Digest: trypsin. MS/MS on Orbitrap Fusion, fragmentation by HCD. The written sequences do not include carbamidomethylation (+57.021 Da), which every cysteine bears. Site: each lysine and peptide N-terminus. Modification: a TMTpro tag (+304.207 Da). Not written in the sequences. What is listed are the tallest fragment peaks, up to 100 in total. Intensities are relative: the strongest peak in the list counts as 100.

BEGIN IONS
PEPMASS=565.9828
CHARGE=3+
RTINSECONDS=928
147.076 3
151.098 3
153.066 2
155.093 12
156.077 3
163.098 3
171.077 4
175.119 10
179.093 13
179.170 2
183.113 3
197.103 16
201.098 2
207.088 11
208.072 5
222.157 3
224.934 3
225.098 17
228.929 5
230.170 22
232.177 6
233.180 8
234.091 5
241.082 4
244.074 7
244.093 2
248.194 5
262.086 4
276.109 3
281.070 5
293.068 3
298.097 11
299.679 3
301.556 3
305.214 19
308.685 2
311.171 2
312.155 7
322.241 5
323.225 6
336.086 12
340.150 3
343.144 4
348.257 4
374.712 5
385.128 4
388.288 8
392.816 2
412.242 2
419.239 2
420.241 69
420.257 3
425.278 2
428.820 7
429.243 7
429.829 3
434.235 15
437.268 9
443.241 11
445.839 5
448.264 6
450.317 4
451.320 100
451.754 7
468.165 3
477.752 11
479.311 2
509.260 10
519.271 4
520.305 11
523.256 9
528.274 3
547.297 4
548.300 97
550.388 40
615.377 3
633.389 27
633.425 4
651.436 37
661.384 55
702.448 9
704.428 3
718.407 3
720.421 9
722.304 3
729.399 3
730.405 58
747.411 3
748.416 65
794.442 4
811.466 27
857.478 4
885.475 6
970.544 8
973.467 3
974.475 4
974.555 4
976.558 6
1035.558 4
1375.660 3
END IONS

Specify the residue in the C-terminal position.
K (lysine).

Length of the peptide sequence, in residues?
It has 9 residues.

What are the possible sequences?
DQISHCTVK
How sure: secure

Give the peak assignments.
int(SH-28) (197.103), int(SH-18) (207.088), int(SH) (225.098), int(CT-28) (234.091), int(CT-18) (244.074), int(CT) (262.086), int(HC) (298.097), intact tag (305.214), int(SHC) (385.128), b1 (420.241), b5-18(2+) (434.235), b5(2+) (443.241), y1 (451.320), a2 (520.305), b6(2+) (523.256), b2 (548.300), y2 (550.388), a3 (633.389), y3-18 (633.425), y3 (651.436), b3 (661.384), a4 (720.421), b4-18 (730.405), b4 (748.416), y4-17 (794.442), y4 (811.466), a5 (857.478), b5 (885.475), y6 (1035.558)

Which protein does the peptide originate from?
E3 ubiquitin-protein ligase TRIM9 (Trim9, Q91ZY8), residues 351 to 359.